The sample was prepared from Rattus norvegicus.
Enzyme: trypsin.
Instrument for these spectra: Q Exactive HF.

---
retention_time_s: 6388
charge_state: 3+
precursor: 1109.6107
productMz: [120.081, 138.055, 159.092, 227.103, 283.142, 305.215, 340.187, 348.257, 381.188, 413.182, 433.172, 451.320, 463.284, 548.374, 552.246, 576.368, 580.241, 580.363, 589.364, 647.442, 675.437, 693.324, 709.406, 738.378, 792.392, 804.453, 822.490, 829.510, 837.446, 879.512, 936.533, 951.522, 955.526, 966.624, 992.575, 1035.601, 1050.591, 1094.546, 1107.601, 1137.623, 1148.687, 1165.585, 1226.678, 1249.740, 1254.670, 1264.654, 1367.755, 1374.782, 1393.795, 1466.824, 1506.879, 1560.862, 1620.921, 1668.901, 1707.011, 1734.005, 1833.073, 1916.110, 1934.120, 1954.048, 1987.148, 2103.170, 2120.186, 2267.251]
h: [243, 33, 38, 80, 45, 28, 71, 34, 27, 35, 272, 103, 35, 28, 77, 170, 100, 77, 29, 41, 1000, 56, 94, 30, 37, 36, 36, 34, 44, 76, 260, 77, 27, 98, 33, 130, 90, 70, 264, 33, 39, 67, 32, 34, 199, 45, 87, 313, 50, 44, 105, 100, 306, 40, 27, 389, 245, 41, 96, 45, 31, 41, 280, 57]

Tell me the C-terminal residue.
It is lysine (K).

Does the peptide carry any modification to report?
Yes, the peptide carries a TMTpro tag on the N-terminus and a TMTpro tag on K25.

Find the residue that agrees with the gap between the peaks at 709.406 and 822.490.
Spacing 113.084 -> leucine or isoleucine (L/I), residue mass 113.084.

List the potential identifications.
{"[TMTpro]-GTIVPGYDFLVNSVWPEIVGGLEEK[TMTpro]": "99%"}

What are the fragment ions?
451.320 (y1) | 580.363 (y2) | 709.406 (y3) | 822.490 (y4) | 879.512 (y5) | 936.533 (y6) | 1035.601 (y7) | 1148.687 (y8) | 1374.782 (y10) | 1560.862 (y11) | 955.526 (y23 3+) | 463.284 (b2) | 576.368 (b3) | 675.437 (b4) | 829.510 (b6) | 992.575 (b7) | 1107.601 (b8) | 1254.670 (b9) | 1367.755 (b10) | 1466.824 (b11) | 548.374 (a3) | 647.442 (a4) | 1226.678 (a9) | 227.103 (int(PE)) | 340.187 (int(PEI)) | 413.182 (int(WPE)) | 433.172 (int(PGYD)) | 580.241 (int(PGYDF)) | 693.324 (int(PGYDFL)) | 120.081 (Imm-F) | 159.092 (Imm-W) | 305.215 (intact tag)